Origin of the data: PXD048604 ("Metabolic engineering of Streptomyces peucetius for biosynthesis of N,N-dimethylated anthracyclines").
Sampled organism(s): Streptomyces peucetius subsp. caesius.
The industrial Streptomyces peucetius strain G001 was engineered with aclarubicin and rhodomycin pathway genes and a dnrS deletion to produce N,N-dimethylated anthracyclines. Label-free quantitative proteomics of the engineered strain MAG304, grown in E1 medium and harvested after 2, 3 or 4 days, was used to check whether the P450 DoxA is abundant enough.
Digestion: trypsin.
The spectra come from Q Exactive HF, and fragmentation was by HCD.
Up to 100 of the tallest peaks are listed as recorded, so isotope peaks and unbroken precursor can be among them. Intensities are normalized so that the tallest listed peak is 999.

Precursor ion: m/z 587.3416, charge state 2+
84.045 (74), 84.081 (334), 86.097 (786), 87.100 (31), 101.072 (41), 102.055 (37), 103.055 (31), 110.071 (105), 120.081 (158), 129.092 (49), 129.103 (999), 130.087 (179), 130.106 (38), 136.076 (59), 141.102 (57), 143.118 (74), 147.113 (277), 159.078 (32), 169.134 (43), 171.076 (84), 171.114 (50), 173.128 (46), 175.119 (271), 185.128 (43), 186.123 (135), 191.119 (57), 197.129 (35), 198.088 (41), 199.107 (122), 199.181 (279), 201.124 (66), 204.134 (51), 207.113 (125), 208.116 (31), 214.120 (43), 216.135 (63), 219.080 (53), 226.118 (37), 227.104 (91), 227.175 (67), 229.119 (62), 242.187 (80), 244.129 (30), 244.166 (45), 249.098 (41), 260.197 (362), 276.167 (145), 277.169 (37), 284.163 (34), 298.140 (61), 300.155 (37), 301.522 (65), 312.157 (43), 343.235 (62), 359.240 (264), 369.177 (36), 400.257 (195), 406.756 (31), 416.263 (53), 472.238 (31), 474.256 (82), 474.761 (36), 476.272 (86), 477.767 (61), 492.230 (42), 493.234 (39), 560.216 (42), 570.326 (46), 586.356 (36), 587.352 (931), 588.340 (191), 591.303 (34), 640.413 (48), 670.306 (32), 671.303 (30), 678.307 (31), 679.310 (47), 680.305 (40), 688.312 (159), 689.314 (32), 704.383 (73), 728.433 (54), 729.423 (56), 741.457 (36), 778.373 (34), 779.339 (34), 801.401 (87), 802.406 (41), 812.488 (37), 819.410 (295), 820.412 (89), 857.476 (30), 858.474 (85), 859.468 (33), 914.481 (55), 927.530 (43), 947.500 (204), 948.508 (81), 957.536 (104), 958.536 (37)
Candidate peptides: {"ILKDLDTDIK": 0.99}
Modifications: none; Elemental formula: C52H92N12O18; Mass error: +2.9 ppm; Protein's organism: Streptomyces peucetius; Observed mass: 1172.669 Da; Order not shown by the fragments: T7-D8
Interpreted peaks:
ion	m/z
immonium K-NH3	84.08
immonium L/I	86.10
immonium L/I isotope	87.10
y1-H2O	129.10
y1-NH3	130.09
y1-H2O isotope	130.11
y1	147.11
a2	199.18
b2	227.18
y2-H2O	242.19
y2	260.20
int(KDLD)	472.24
y8++	474.26
y8++ isotope	474.76
y4	476.27
y5	591.30
y6	704.38
y7-H2O	801.40
y7-H2O isotope	802.41
y7	819.41
y7 isotope	820.41
b8	914.48
y8	947.50
y8 isotope	948.51